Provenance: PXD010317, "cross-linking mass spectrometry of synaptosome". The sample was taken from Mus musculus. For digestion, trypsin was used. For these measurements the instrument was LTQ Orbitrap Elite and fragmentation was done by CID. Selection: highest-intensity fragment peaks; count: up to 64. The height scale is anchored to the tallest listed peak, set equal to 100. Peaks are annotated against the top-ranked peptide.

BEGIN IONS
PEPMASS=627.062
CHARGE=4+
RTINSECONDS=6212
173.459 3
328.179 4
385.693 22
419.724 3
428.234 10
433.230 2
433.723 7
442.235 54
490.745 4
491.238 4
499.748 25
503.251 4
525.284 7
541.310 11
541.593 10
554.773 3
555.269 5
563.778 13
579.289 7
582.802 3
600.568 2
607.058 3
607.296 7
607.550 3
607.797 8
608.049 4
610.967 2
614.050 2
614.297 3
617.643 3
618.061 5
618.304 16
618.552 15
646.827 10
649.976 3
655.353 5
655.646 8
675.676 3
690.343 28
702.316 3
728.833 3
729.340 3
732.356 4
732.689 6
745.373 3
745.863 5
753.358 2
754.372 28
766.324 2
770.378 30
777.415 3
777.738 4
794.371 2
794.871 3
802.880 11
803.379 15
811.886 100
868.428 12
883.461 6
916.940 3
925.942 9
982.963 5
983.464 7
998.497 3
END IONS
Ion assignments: {"y8++": 525.284, "y9++ +D": 582.802, "y10++ +Q": 646.827, "y11++ +S": 690.343, "y12++ +Q": 754.372, "y12+++": 503.251, "y13++ +D": 811.886, "y13+++": 541.593, "y14++ +L": 868.428, "y14+++": 579.289, "y15++ +D": 925.942, "y16++ +N": 982.963, "y16+++": 655.646, "b5": 541.310, "b6 +N": 655.353, "b6++": 328.179, "b7 +D": 770.378, "b7++": 385.693, "b8 +L": 883.461, "b8++": 442.235, "b9 +D": 998.497, "b9++": 499.748, "b10++ +Q": 563.778, "b11++ +S": 607.296, "b13++ +QD": 728.833, "y12-H2O++": 745.373, "y12-NH3++": 745.863, "y13-H2O++": 802.880, "y13-NH3++": 803.379, "y15-H2O++": 916.940, "b7-NH3": 753.358, "b8-H2O++": 433.230, "b8-NH3++": 433.723, "b9-H2O++": 490.745, "b9-NH3++": 491.238, "b10-H2O++": 554.773, "b10-NH3++": 555.269, "b17-H2O++": 983.464, "b11++ iso1": 607.797, "b13++ iso1": 729.340}
Match: RPSSLNDLDQSQDEREIDFLK
Match confidence: strong, 90%
PTMs: none
Intensity explained: 82%
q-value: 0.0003
Species: Mus musculus
Neutral mass: 2504.219 Da
Order not fixed by the main ion series: R1-L5, E14-K21